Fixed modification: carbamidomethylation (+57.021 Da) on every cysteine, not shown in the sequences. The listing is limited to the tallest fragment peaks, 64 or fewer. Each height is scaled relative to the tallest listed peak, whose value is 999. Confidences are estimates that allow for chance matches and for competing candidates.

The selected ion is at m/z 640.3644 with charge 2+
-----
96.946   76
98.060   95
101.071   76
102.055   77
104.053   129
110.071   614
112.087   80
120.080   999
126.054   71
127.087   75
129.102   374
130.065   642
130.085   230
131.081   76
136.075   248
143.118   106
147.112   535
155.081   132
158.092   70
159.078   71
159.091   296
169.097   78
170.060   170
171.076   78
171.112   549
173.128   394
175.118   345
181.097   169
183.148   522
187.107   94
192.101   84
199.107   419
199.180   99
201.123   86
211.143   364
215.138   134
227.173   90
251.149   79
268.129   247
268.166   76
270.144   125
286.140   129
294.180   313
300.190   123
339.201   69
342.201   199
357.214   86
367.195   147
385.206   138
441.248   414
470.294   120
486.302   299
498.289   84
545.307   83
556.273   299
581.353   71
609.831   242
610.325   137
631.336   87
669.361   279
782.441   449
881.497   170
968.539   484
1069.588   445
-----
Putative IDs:
- LPTSVLLDFFK (0.99)
Molecular formula: C63H98N12O16; Calculated mass: 1278.7224 Da; Share of listed intensity explained: 48%; Backbone bonds with an ion: 8 of 10; From protein: Putative General secretion pathway protein D (NITMOv2_3369, A0A0K2GFN2); Position in protein: 397-407; Order not shown by the fragments: L1-P2, S4-V5
Fragment ions:
-----
96.946   76 = unassigned
98.060   95 = unassigned
101.071   76 = unassigned
102.055   77 = unassigned
104.053   129 = unassigned
110.071   614 = unassigned
112.087   80 = unassigned
120.080   999 = immonium F
126.054   71 = unassigned
127.087   75 = unassigned
129.102   374 = y_1-18
130.065   642 = unassigned
130.085   230 = y_1-17
131.081   76 = unassigned
136.075   248 = unassigned
143.118   106 = unassigned
147.112   535 = y_1
155.081   132 = unassigned
158.092   70 = unassigned
159.078   71 = unassigned
159.091   296 = unassigned
169.097   78 = unassigned
170.060   170 = unassigned
171.076   78 = unassigned
171.112   549 = unassigned
173.128   394 = unassigned
175.118   345 = unassigned
181.097   169 = unassigned
183.148   522 = a_2
187.107   94 = unassigned
192.101   84 = unassigned
199.107   419 = unassigned
199.180   99 = unassigned
201.123   86 = unassigned
211.143   364 = b_2
215.138   134 = unassigned
227.173   90 = unassigned
251.149   79 = unassigned
268.129   247 = PTS-18 internal
268.166   76 = unassigned
270.144   125 = unassigned
286.140   129 = PTS internal
294.180   313 = y_2
300.190   123 = SVL internal
339.201   69 = unassigned
342.201   199 = LLD internal
357.214   86 = unassigned
367.195   147 = unassigned
385.206   138 = PTSV internal
441.248   414 = y_3
470.294   120 = a_5
486.302   299 = unassigned
498.289   84 = b_5
545.307   83 = unassigned
556.273   299 = y_4
581.353   71 = unassigned
609.831   242 = unassigned
610.325   137 = unassigned
631.336   87 = unassigned
669.361   279 = y_5
782.441   449 = y_6
881.497   170 = unassigned
968.539   484 = y_8
1069.588   445 = y_9
-----

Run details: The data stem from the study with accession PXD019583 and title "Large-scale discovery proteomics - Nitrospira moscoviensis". The sample was sourced from Nitrospira moscoviensis. Conditions of this sample: run type: fraction series; strain: M-1; genome: NZ_CP011801.1; material: cells; medium: NOB mineral salts medium with nitrite; setting: membrane bioreactor, steady state; extract: soluble protein fraction, high pH reversed-phase fractionated; fraction: high pH fraction 8. The digesting enzyme was trypsin. What were the spectra measured on? Q Exactive.